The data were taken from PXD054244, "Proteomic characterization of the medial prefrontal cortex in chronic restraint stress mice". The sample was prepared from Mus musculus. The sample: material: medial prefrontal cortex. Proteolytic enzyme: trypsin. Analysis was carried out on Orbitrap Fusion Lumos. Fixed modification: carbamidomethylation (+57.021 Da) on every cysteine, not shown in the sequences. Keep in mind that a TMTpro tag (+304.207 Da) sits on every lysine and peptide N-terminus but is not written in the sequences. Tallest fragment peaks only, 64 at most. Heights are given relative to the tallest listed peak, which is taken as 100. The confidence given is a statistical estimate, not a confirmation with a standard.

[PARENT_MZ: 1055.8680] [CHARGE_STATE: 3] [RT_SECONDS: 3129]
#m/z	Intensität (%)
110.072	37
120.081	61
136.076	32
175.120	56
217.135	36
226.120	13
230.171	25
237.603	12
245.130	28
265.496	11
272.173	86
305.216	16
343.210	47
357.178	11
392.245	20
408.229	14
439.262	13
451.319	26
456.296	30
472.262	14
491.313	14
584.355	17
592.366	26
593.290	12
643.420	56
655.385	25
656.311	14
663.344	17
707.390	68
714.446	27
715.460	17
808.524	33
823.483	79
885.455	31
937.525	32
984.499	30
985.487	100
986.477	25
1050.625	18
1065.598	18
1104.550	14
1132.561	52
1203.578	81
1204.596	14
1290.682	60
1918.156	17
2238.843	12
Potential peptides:
1) SVTDYDFAPFLNNSPQQNPAAQLPAR 0.90
Mods: only the fixed ones; Calculated monoisotopic mass: 3164.5852 Da; Precursor mass error: -0.9 ppm; Cleavages seen: 16 of 25; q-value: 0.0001; From protein: Unconventional myosin-VI (Myo6, Q64331); Protein's organism: Mus musculus; Observed mass: 3164.582 Da; Order taken from the database: Y5-D6, P9-S14, P15-Q16, P19-A20, P24-A25
Assigned peaks: F immonium at 120.08; Y immonium at 136.08; y1 at 175.12; PF-28 internal at 217.14; PQ internal at 226.12; PF internal at 245.13; intact tag at 305.22; y3 at 343.21; b1 at 392.25; y4-17 at 439.26; y4 at 456.30; b2 at 491.31; y5 at 584.36; b3 at 592.37; y6 at 655.39; b4 at 707.39; y8 at 823.48; y9 at 937.53; b6 at 985.49; y10 at 1065.60; b7 at 1132.56; b8 at 1203.58; y12 at 1290.68